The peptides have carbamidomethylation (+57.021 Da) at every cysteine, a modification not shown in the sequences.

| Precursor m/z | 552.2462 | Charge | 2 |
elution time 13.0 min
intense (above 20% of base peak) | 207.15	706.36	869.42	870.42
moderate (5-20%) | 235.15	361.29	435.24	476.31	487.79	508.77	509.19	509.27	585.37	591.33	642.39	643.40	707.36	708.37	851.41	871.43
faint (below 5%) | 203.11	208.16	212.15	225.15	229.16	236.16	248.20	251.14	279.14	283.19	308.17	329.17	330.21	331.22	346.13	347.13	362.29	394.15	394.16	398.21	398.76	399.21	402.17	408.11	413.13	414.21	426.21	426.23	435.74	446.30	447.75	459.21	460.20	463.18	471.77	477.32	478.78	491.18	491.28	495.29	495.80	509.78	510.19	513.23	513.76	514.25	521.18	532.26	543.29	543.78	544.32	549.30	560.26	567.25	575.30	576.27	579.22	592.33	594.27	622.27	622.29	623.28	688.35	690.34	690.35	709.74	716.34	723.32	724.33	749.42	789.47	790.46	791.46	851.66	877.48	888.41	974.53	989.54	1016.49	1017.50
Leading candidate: SFYDDDITK 0.99
Modifications: none
Molecular formula: C49H70N10O19
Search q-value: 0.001
Precursor neutral mass: 1102.478 Da
Stretches of unproven order: T8-K9
Peaks accounted for:
y7	869.42
y6	706.36
y7 iso1	870.42
a2	207.15
y5	591.33
y6 iso1	707.36
y8++	509.19
b2	235.15
y7-H2O	851.41
y3	361.29
y7++	435.24
y4	476.31
precursor-H2O++	543.29
y5 iso1	592.33
y8	1016.49
y2	248.20
y6-H2O	688.35
y8 iso1	1017.50
b3	398.21
b4	513.23
y3 iso1	362.29

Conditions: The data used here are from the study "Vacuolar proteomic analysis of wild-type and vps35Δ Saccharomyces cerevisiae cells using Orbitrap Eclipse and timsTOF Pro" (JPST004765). Species sampled: Saccharomyces cerevisiae. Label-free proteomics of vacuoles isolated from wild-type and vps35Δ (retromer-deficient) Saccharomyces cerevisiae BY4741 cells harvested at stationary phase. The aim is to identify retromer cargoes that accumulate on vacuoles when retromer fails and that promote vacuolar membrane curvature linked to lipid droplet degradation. Vacuoles isolated from stationary-phase yeast cells; label-free LC-MS/MS acquired on Orbitrap Eclipse and timsTOF Pro for cross-validation. Sample details: strain: BY4741; material: isolated vacuoles; genotype: vps35 deletion; time: stationary phase. The proteins had been digested by trypsin. Fragment m/z values are accurate only to about 0.5.